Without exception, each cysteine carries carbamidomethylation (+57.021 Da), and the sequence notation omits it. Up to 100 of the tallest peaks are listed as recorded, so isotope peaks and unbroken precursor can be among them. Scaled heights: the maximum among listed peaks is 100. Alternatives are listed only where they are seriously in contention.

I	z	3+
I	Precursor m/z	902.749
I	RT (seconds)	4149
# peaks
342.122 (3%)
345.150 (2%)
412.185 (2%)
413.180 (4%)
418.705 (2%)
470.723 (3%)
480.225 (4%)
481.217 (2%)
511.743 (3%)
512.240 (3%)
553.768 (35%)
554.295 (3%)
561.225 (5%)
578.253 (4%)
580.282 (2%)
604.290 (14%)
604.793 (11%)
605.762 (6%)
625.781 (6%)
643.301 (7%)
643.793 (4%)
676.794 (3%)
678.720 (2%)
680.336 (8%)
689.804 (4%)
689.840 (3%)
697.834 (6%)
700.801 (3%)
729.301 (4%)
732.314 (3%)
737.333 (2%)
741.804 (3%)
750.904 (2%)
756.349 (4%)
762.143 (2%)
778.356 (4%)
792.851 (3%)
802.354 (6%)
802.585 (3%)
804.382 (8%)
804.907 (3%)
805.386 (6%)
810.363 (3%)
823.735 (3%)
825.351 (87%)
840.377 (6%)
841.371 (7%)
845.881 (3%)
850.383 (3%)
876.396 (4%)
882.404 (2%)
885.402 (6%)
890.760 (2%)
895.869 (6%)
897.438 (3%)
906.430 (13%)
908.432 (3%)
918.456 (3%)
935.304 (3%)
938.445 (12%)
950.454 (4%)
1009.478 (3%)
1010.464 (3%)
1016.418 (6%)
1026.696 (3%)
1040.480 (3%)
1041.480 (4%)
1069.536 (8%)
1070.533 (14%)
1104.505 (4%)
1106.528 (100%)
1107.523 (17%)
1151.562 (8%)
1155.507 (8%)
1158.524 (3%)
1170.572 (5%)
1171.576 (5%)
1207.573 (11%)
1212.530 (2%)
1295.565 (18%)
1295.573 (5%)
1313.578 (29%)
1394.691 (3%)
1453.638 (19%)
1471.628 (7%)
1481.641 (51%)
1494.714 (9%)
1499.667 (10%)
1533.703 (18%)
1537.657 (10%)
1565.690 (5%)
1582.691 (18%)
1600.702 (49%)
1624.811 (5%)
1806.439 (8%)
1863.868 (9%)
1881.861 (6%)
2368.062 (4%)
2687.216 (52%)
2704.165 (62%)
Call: HGPSTVTCSLDGTWTPALPTCEYR (prob. 0.99)
Elemental formula: C116H176N32O39S2
Calculated monoisotopic mass: 2705.2214 Da
Measured neutral mass: 2705.225 Da
Order taken from the database: H1-T5, V6-T7, S9-L10, P19-R24
Peaks accounted for: 1106.528 (y9); 825.351 (y6); 1481.641 (b14-H2O); 1600.702 (b15); 553.768 (y9^2+); 1313.578 (b13); 1295.565 (b13-H2O); 1533.703 (y13-H2O); 1582.691 (b15-H2O); 1107.523 (y9 isotope); 604.290 (y10^2+); 938.445 (y7); 604.793 (y10^2+ isotope); 1207.573 (y10); 1499.667 (b14); 1863.868 (b18-H2O); 1494.714 (y12); 680.336 (b7); 1155.507 (b11); 840.377 (b8); 1881.861 (b18); 480.225 (b5); 413.180 (y6^2+); 578.253 (b11^2+); 1041.480 (b10 isotope); 512.240 (b10-H2O^2+ isotope); 1040.480 (b10); 511.743 (b10-H2O^2+); 1009.478 (y8); 1212.530 (b12)

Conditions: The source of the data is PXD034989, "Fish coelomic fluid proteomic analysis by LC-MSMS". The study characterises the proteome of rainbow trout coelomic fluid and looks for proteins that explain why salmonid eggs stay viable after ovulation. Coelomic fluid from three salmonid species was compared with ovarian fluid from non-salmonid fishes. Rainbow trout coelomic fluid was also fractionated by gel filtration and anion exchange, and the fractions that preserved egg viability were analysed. Protease used: trypsin. MS/MS acquired on timsTOF Pro.